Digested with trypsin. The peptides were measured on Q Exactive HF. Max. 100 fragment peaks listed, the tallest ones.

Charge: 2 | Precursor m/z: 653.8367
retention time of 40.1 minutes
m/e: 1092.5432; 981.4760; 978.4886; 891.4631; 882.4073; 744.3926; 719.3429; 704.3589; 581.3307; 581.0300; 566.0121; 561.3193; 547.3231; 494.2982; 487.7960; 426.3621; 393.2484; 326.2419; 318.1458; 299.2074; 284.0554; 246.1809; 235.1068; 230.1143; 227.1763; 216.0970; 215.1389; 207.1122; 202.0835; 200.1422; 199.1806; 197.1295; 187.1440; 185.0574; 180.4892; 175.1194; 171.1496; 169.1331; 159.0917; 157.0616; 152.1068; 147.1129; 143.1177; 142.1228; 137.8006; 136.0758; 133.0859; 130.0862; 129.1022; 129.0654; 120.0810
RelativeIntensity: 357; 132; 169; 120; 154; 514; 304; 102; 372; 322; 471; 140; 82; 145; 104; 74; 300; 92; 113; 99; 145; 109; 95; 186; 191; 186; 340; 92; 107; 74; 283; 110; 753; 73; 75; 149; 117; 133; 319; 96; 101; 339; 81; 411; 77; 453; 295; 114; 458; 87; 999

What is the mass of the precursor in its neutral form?
Take the m/z, subtract 1.00728, multiply what remains by 2, and you get 1305.659 Da.

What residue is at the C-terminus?
Lysine, written K.

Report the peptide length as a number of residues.
Residue count: 11.

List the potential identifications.
LTNSFYSTFVK - near certain

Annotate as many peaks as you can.
120.0810 immonium F; 129.1022 y1-18; 130.0862 y1-17; 136.0758 immonium Y; 147.1129 y1; 187.1440 a2; 197.1295 b2-18; 202.0835 int NS; 207.1122 int SF-28; 215.1389 b2; 216.0970 int TN; 235.1068 int SF; 246.1809 y2; 393.2484 y3; 494.2982 y4; 581.3307 y5; 744.3926 y6; 891.4631 y7; 978.4886 y8; 1092.5432 y9

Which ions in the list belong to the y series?
y1, y2, y3, y4, y5, y6, y7, y8 and y9.

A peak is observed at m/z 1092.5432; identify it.
Ion: y9. m/z: 1092.5432. Corresponds to the last 9 residues (NSFYSTFVK), charge 1+.

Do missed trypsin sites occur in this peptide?
No.

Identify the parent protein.
Histidine triad nucleotide-binding protein 1 (PF3D7_0817500, Q7K6B1), residues 27 to 37.